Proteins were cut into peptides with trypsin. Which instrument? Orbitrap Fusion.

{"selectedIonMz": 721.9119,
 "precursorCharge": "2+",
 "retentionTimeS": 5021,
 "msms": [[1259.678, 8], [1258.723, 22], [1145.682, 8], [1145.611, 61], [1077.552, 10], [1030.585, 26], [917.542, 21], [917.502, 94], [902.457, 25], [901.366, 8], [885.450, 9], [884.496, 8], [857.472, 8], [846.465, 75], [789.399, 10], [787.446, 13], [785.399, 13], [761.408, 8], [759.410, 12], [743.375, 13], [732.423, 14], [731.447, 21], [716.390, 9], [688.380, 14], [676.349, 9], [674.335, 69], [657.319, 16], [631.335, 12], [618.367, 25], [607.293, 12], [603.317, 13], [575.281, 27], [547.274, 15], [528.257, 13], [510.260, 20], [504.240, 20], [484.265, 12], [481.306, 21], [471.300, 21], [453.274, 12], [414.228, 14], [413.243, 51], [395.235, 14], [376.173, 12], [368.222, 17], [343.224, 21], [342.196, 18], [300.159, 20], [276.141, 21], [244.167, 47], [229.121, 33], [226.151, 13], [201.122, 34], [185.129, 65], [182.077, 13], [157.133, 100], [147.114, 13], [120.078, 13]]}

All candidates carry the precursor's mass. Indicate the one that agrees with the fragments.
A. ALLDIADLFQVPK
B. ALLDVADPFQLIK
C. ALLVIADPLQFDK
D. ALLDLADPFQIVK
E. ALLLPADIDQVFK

A fits best. The number of matched b and y ions is 12 for A, 6 for B, 4 for C, 9 for D and 4 for E.

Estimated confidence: 0.99
Peaks accounted for: [(147.114, "y(1) +K"), (244.167, "y(2) +P"), (471.300, "y(4) +QV"), (618.367, "y(5) +F"), (731.447, "y(6) +L"), (846.465, "y(7) +D"), (917.502, "y(8) +A"), (1030.585, "y(9) +I"), (1145.611, "y(10) +D"), (1258.723, "y(11) +L"), (185.129, "b(2) +AL"), (413.243, "b(4) +LD"), (395.235, "b(4)-18"), (157.133, "a(2)"), (201.122, "internal-LD-28"), (229.121, "internal-LD"), (300.159, "internal-DIA"), (120.078, "immonium F")]